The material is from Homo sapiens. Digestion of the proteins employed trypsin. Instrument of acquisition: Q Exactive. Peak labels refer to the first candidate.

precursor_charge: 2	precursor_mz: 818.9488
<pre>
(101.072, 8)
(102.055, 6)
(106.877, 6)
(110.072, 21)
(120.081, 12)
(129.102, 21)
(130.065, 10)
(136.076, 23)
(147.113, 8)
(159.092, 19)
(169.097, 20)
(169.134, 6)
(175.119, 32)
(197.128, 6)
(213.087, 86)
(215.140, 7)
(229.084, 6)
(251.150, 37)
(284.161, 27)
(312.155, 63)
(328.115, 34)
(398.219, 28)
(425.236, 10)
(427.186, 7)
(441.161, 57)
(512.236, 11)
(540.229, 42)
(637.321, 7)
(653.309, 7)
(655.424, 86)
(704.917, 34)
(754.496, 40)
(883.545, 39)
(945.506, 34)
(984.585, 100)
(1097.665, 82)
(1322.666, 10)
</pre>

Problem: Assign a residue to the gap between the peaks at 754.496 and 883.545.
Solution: Between the peaks lies a gap of 129.049, matching glutamate (E), for which the residue mass is 129.043.

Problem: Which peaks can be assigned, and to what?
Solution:
ion	m/z
y1	175.12
y6	655.42
y7	754.50
y8	883.55
y9	984.59
y10	1097.67
y13^2	704.92
b2	229.08
b4	441.16
b5	540.23
b6	653.31
a5	512.24
internal PA	169.10
internal VP-CO	169.13
internal VP	197.13
internal DP	213.09
internal LT	215.14
internal PDV	312.16
internal DPD	328.12
internal DPDV	427.19
imm. E	102.06

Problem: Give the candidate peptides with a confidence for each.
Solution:
1. [Acetyl]-ADPDVLTEVPAALKR (prob. 0.99)

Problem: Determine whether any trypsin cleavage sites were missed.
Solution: The missed-cleavage count is 1, with no cut after K14.

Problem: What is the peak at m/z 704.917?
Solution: That's y13^2 at m/z 704.917, in other words the last 13 residues (PDVLTEVPAALKR), charge 2+.

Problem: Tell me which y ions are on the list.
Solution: y1, y6, y7, y8, y9, y10 and y13.